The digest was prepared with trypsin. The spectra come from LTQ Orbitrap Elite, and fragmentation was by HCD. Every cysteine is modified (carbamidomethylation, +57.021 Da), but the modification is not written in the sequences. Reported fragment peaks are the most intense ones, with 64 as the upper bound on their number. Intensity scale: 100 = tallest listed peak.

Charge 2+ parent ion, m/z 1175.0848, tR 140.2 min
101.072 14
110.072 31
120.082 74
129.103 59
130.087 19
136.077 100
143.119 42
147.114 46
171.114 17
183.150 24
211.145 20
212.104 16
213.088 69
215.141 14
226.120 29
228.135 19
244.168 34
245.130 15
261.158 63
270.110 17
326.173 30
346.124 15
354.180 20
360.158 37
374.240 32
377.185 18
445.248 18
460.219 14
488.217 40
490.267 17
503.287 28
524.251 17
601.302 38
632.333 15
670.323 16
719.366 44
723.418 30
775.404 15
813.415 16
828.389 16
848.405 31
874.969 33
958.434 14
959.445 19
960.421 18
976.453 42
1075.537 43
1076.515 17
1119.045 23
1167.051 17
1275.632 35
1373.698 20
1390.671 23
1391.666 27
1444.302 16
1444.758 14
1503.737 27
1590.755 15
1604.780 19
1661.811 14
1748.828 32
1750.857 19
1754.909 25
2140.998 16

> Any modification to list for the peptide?
None to report.

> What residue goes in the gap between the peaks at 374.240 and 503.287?
With a residue mass of 129.043, glutamate (E) matches the gap of 129.047.

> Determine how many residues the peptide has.
21 residues long.

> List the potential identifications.
IPDFQSGTLDSLVQESEELNK
Match probability: 0.99

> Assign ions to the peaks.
{"147.114": "y1", "261.158": "y2", "374.240": "y3", "503.287": "y4", "632.333": "y5", "719.366": "y6", "848.405": "y7", "976.453": "y8", "1075.537": "y9", "1275.632": "y11", "1390.671": "y12", "1503.737": "y13", "1604.780": "y14", "1661.811": "y15", "1748.828": "y16", "211.145": "b2", "326.173": "b3", "601.302": "b5", "1373.698": "b13", "129.103": "y1-H2O", "130.087": "y1-NH3", "958.434": "y8-H2O", "959.445": "y8-NH3", "670.323": "b6-H2O", "828.389": "b8-H2O", "183.150": "a2", "213.088": "internal PD", "215.141": "internal TL", "228.135": "internal VQ", "346.124": "internal ESE", "360.158": "internal PDF", "488.217": "internal PDFQ", "101.072": "immonium Q", "120.082": "immonium F", "1391.666": "y12+i"}

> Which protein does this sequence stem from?
V-type proton ATPase subunit C (VMA5, Q5A2U9), residues 43 to 63.